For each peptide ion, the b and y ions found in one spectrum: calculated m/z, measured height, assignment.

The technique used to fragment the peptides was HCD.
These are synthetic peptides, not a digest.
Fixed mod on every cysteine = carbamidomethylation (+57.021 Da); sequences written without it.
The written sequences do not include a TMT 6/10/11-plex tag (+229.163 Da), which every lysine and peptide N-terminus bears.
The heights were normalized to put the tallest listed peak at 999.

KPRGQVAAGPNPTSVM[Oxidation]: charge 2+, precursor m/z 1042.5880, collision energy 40
166.053 330 y1
265.122 90 y2
352.154 30 y3
550.254 110 y5
587.428 410 b1
633.906 190 b8²⁺
662.417 390 b9²⁺
710.943 110 b10²⁺
767.965 999 b11²⁺
816.491 100 b12²⁺
840.582 70 b3
867.015 190 b13²⁺
910.531 130 b14²⁺
960.065 30 b15²⁺
1025.662 130 b5
1124.730 50 b6
1195.768 80 b7
1266.805 110 b8
1323.826 210 b9
1534.922 200 b11

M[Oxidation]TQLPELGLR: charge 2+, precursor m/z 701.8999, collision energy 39
175.119 999 y1
288.203 420 y2
345.224 100 y3
377.206 110 b1
458.309 849 y4
606.312 160 b3
684.404 549 y6
719.396 210 b4
797.488 280 y7
925.547 739 y8
945.491 90 b6
1026.594 390 y9
1115.597 50 b8

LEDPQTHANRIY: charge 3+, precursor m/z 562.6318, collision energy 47
182.081 30 y1
295.165 20 y2
343.254 180 b1
387.206 30 y6²⁺
451.266 20 y3
472.297 260 b2
565.309 70 y4
587.324 999 b3
636.346 230 y5
684.377 40 b4
773.405 100 y6
812.435 40 b5
874.453 80 y7
913.483 10 b6
1099.564 20 y9

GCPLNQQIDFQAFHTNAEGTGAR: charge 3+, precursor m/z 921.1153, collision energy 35
175.119 260 y1
287.192 120 b1
303.178 80 y3
447.222 999 b2
461.247 400 y5
507.242 120 y10²⁺
544.275 60 b3
590.289 100 y6
657.359 679 b4
661.326 130 y7
771.402 689 b5
775.369 380 y8
876.417 599 y9
899.461 370 b6
1013.476 500 y10
1027.519 440 b7
1140.603 120 b8
1160.544 360 y11
1231.581 310 y12
1255.630 350 b9
1359.640 170 y13
1402.699 110 b10
1506.708 130 y14
1530.757 80 b11
1601.794 50 b12
1621.735 210 y15
1734.819 60 y16

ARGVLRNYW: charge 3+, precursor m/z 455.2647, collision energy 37
205.097 951 y1
229.158 856 b2²⁺
257.669 143 b3²⁺
301.207 761 b1
307.203 333 b4²⁺
363.745 523 b5²⁺
368.160 381 y2
441.795 523 b6²⁺
498.817 190 b7²⁺
580.349 190 b8²⁺
638.305 381 y4
726.482 190 b5
751.389 856 y5
850.457 143 y6
907.478 999 y7

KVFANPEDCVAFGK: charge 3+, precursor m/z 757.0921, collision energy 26
433.297 545 y2
452.805 91 b4²⁺
509.826 363 b5²⁺
580.366 636 y3
622.874 272 b7²⁺
626.316 91 y9²⁺
651.403 999 y4
680.387 454 b8²⁺
750.471 182 y5
760.403 272 b9²⁺
809.937 272 b10²⁺
845.455 272 b11²⁺
910.502 182 y6
1018.645 182 b5
1025.529 182 y7

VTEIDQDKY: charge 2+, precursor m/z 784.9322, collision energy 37
182.081 20 y1
329.239 500 b1
430.286 210 b2
539.339 999 y2
559.329 609 b3
654.366 160 y3
672.413 220 b4
694.395 140 b8²⁺
782.425 579 y4
787.440 779 b5
897.452 320 y5
915.498 170 b6
1010.536 220 y6
1030.525 599 b7
1139.578 110 y7
1240.626 400 y8

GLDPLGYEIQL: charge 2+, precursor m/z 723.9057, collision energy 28
260.160 350 y2
373.245 120 y3
400.276 20 b2
502.287 40 y4
515.303 320 b3
612.355 30 b4
725.440 400 b5
782.461 709 b6
945.524 340 b7
1074.567 999 b8
1187.651 549 b9

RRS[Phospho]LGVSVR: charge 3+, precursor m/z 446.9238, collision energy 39
175.119 999 y1
181.113 10 y3²⁺
193.639 60 b1²⁺
230.648 10 y4²⁺
271.690 470 b2²⁺
274.187 80 y2
361.219 310 y3
386.271 150 b1
411.731 20 b4²⁺
440.242 50 b5²⁺
460.288 150 y4
489.776 40 b6²⁺
517.309 440 y5
630.393 300 y6

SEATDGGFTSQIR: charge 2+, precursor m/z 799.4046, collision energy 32
175.119 470 y1
288.203 70 y2
317.202 240 b1
416.262 40 y3
446.245 420 b2
503.294 70 y4
517.282 210 b3
604.341 50 y5
618.330 120 b4
733.357 869 b5
751.410 30 y6
808.431 40 y7
847.399 250 b7
865.453 999 y8
980.480 90 y9
994.468 150 b8
1081.527 110 y10
1095.516 70 b9
1152.564 170 y11
1182.548 50 b10
1281.607 90 y12
1310.606 80 b11
1423.690 80 b12

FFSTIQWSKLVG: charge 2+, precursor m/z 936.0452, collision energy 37
377.239 739 b1
524.307 500 b2
611.339 450 b3
645.450 310 y4
712.387 589 b4
732.482 380 y5
792.453 999 b9²⁺
825.471 460 b5
848.995 609 b10²⁺
898.529 240 b11²⁺
918.561 410 y6
953.529 539 b6
1046.620 280 y7
1139.609 200 b7
1260.751 100 y9
1347.783 160 y10